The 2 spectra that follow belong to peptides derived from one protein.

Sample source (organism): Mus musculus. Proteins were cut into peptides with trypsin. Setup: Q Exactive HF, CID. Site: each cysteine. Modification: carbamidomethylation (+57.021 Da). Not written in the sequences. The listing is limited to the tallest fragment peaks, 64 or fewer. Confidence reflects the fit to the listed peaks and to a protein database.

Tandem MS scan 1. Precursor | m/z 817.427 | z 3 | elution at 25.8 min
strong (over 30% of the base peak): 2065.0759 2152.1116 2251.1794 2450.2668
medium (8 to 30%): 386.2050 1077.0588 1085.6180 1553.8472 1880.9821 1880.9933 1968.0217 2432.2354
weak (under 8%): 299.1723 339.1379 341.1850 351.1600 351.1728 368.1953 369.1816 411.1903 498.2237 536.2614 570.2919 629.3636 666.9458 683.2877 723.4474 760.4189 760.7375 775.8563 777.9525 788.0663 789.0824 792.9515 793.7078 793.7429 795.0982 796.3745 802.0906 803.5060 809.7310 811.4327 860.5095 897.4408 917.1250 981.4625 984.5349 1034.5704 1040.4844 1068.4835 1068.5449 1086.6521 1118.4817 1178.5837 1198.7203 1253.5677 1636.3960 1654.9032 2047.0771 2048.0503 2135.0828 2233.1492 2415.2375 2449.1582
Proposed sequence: AQVSPSPETPEEIPQHPQLLPR (99%)
Assignments:
b3	299.1723
b4-H2O	368.1953
b4-NH3	369.1816
b4	386.2050
int PSPE	411.1903
b6	570.2919
int PETPEE	683.2877
y6	723.4474
b8	796.3745
parent-H2O+++	811.4327
y7	860.5095
b9	897.4408
y9	1085.6180
y10	1198.7203
y13	1553.8472
y14	1654.9032
y16	1880.9821
y17	1968.0217
y18-H2O	2047.0771
y18-NH3	2048.0503
y18	2065.0759
y19-NH3	2135.0828
y19	2152.1116
y20-H2O	2233.1492
y20	2251.1794
parent	2450.2668

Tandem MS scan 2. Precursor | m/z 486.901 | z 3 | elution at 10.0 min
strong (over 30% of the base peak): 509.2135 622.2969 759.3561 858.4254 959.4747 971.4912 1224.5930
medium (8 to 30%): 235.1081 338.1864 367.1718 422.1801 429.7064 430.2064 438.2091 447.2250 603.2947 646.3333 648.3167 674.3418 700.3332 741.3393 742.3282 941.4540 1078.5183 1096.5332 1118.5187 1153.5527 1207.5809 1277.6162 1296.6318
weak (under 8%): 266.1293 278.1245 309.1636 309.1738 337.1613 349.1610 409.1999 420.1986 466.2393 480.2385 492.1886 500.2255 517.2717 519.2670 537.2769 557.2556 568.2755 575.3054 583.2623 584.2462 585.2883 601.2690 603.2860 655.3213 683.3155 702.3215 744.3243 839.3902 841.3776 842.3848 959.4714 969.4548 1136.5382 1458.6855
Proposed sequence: YAAGHTVHLSSCR (99%)
Assignments:
b2	235.1081
int AAGH	337.1613
int AGHT	367.1718
y3	422.1801
y8++	480.2385
y4-NH3	492.1886
b5	500.2255
y4	509.2135
b10++	519.2670
y10-H2O++	568.2755
b6-H2O	583.2623
b6	601.2690
y5	622.2969
y12++	648.3167
b7	700.3332
y6-H2O	741.3393
y6-NH3	742.3282
y6	759.3561
y7	858.4254
y8-H2O	941.4540
y8	959.4714
y9-H2O	1078.5183
y9	1096.5332
y10	1153.5527
y11	1224.5930
y12-H2O	1277.6162
parent	1458.6855

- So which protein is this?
  Fibulin-2 (Fbln2, P37889).

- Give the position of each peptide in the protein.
  YAAGHTVHLSSCR (145-157), AQVSPSPETPEEIPQHPQLLPR (383-404).

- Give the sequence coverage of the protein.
  The covered part amounts to 35 of 1221 residues (3%).